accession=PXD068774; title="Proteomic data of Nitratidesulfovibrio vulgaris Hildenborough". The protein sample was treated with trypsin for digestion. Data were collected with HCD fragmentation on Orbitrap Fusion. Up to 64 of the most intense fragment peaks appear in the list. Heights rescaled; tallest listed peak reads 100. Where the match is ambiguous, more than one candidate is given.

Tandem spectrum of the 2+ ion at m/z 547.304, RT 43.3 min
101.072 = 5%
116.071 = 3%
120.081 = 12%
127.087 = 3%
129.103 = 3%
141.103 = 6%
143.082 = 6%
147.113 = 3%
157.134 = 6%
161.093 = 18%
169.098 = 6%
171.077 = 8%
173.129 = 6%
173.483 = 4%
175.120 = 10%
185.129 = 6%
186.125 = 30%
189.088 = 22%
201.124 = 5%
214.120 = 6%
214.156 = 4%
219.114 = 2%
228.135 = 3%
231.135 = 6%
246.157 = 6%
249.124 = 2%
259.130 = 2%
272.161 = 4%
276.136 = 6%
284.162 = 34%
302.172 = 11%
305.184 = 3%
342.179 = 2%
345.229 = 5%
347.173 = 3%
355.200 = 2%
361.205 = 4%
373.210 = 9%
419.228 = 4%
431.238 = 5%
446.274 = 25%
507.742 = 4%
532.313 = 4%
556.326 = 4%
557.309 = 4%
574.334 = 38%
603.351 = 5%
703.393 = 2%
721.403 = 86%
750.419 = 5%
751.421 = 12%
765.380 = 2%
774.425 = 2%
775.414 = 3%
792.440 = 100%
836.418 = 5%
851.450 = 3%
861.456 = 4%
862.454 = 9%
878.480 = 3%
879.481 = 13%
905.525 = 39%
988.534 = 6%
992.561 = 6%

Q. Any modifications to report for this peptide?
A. No.

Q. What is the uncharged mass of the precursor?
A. A neutral mass of 1092.593 Da follows from (m/z − 1.00728) × 2.

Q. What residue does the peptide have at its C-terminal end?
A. It is arginine (R).

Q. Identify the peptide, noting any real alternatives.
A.
- TSLAFQTVAR 0.99

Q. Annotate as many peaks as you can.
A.
- 101.07: Imm-Q
- 120.08: Imm-F
- 157.13: int(LA-CO)
- 161.09: a2
- 171.08: b2-H2O
- 173.13: int(SL-CO)
- 175.12: y1
- 185.13: int(LA)
- 189.09: b2
- 201.12: int(SL)
- 219.11: int(AF)
- 246.16: y2
- 272.16: int(SLA)
- 276.14: int(FQ)
- 284.16: b3-H2O
- 302.17: b3
- 345.23: y3
- 347.17: int(AFQ)
- 355.20: b4-H2O
- 361.21: y6(2+)
- 373.21: b4
- 446.27: y4
- 556.33: y5-H2O
- 557.31: y5-NH3
- 574.33: y5
- 703.39: y6-H2O
- 721.40: y6
- 774.43: y7-H2O
- 775.41: y7-NH3
- 792.44: y7
- 905.53: y8
- 992.56: y9
Likely interfering peptide: NVQFALNSAK/2 at m/z 546.30, with y1 147.11, b2 214.12, y3 305.18, b3 342.18, y4 419.23, y5 532.31, y6 603.35, y7 750.42, y8 878.48